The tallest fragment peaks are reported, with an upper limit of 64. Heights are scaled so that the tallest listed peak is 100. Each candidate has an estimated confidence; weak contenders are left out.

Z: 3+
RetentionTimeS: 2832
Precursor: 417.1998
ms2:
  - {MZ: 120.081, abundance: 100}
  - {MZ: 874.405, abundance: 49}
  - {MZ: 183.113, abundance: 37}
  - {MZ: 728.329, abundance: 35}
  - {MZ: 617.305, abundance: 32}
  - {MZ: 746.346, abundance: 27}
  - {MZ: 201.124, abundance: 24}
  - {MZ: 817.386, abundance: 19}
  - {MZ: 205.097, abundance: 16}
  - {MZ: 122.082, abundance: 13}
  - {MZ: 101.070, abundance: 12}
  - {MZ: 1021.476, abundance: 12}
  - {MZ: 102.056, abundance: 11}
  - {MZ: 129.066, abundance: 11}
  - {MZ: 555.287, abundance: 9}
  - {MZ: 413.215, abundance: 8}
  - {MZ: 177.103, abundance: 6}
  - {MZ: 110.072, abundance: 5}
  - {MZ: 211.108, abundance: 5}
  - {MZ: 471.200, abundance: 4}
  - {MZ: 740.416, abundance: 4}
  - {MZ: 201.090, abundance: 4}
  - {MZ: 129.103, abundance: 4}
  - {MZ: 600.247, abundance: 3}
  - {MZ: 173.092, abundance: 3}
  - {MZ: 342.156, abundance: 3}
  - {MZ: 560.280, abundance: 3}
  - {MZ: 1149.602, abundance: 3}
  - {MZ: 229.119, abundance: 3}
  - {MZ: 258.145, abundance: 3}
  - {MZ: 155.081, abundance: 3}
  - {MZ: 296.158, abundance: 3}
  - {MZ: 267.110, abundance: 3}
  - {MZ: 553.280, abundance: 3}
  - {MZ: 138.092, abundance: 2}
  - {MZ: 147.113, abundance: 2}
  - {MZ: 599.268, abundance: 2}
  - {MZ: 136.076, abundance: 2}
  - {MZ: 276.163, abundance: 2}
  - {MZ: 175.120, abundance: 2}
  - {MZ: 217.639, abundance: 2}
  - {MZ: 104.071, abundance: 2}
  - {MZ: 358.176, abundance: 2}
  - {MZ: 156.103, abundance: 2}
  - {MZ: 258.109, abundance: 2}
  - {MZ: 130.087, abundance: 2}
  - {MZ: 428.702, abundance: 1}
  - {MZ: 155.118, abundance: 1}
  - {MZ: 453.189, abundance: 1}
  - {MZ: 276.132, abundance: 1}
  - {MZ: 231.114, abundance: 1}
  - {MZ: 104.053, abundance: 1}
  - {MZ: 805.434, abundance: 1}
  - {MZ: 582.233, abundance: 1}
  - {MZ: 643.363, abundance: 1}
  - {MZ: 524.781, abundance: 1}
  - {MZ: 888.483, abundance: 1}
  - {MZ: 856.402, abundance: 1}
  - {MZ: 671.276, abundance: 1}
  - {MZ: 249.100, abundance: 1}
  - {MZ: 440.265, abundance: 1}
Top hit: EVFGAEGFHEK
Match confidence: 99%
Modified residues: none
Formula: C57H80N14O18
Calculated mass: 1248.5775 Da
Error: +0.1 ppm
Species: Homo sapiens
Residues whose order the peaks leave open: E1-V2, H9-E10
Fragment annotation: 101.070 [internal GA-CO] | 102.056 [a1+] | 110.072 [imm H] | 120.081 [imm F] | 129.066 [internal GA] | 129.103 [y1-H2O+] | 130.087 [y1-NH3+] | 147.113 [y1+] | 177.103 [internal FG-CO] | 201.124 [a2+] | 205.097 [internal FG] | 211.108 [b2-H2O+] | 229.119 [b2+] | 249.100 [internal HE-H2O] | 258.109 [internal GAE] | 258.145 [y2-H2O+] | 267.110 [internal HE] | 342.156 [internal GFH] | 358.176 [b3-H2O+] | 413.215 [y3+] | 428.702 [y8-H2O++] | 471.200 [internal EGFH] | 560.280 [y4+] | 617.305 [y5+] | 746.346 [y6+] | 817.386 [y7+] | 856.402 [y8-H2O+] | 874.405 [y8+] | 1021.476 [y9+]

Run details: Material from Homo sapiens was analysed. Recorded for this sample: extract: MHC class I immunoprecipitated peptides. No digest: the peptides were measured without adding a protease. Note that the instrument was orbitrap.